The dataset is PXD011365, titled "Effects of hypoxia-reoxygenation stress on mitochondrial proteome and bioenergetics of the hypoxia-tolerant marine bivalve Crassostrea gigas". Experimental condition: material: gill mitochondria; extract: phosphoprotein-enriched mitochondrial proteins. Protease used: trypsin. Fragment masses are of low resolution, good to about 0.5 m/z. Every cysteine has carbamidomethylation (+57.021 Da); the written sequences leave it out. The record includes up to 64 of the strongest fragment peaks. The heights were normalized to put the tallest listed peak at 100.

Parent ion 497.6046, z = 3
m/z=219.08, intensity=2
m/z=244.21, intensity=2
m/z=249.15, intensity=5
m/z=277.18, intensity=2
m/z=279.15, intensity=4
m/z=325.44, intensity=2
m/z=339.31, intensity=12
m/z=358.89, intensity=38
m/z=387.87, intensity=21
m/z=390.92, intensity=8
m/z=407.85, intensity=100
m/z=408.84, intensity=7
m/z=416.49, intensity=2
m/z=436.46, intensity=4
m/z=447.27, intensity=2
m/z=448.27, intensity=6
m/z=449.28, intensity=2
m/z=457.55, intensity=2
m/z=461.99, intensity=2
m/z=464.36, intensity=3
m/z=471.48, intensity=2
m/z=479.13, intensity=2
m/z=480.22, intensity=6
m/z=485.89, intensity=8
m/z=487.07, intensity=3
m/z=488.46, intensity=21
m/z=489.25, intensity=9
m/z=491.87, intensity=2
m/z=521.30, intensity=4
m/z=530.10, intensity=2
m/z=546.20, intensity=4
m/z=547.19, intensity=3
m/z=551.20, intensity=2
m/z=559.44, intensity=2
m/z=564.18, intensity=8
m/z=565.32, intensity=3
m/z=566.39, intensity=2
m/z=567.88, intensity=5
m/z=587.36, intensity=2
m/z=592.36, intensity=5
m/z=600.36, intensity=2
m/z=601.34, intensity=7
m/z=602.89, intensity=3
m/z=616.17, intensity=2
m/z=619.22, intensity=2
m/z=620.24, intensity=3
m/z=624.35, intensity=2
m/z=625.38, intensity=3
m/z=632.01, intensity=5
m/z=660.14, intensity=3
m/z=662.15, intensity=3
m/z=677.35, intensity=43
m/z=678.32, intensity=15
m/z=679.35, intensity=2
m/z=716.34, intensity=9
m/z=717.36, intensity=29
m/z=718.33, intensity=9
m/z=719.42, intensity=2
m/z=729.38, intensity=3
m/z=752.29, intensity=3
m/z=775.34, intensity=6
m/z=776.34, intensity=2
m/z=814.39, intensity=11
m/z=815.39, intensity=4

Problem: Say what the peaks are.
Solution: 339.31 = b5^2, 358.89 = y7^2, 387.87 = b6^2, 407.85 = y8^2, 464.36 = y9^2, 485.89 = b8^2, 564.18 = b4, 565.32 = b4 M+1, 677.35 = b5, 678.32 = b5 M+1, 717.36 = y7, 718.33 = y7 M+1, 814.39 = y8, 815.39 = y8 M+1

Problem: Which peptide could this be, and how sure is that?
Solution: RPYFLPPVAESSK (prob. 0.99)

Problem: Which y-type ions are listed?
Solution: y7, y8 and y9.

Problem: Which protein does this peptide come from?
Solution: Cupin-like domain-containing protein (CGI_10011901, K1PAU1), residues 279 to 291 (shared; other genes: 2).

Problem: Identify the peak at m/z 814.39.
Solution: Ion: y8. m/z: 814.39. Corresponds to the last 8 residues (PPVAESSK), charge 1+.

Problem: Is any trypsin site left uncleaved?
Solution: There are none.